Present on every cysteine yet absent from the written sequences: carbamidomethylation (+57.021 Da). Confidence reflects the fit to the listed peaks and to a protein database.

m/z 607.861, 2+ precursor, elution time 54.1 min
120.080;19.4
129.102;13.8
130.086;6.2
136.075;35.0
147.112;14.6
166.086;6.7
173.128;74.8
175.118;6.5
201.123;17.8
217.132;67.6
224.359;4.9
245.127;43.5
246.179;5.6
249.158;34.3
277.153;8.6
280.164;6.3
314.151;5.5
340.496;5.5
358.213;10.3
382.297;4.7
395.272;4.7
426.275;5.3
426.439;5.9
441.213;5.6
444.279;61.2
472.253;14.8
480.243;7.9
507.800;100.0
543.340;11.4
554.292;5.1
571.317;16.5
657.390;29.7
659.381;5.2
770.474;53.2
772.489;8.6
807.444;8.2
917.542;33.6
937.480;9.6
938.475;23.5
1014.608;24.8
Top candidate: SLPFLNVPTVK
Reliability: confident
Monoisotopic mass: 1213.7071 Da | Intensity explained: 71% | Backbone bonds with an ion: 7 of 10 | Source protein: Microtubule-associated protein homolog maph-1.1 (maph-1.1, P91859) | Position in protein: 210-220 | Organism: Caenorhabditis elegans | Measured neutral mass: 1213.707 Da | Stretches of unproven order: S1-L2, N6-V7, P8-T9
Peak labels:
y(9)(2+) 507.800
a(2) 173.128
int PF-CO 217.132
y(4) 444.279
y(7) 770.474
int PF 245.127
y(8) 917.542
y(6) 657.390
immonium F 120.080
b(2) 201.123
int PFLNV 571.317
int PFLN 472.253
y(1) 147.112
y(1)-H2O 129.102
int LPF 358.213
b(3)-H2O 280.164
y(1)-NH3 130.086
y(2) 246.179

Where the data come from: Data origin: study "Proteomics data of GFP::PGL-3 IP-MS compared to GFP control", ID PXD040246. Species of origin: Caenorhabditis elegans. Enzyme: trypsin. Acquisition details: instrument Orbitrap Exploris 480, fragmentation HCD.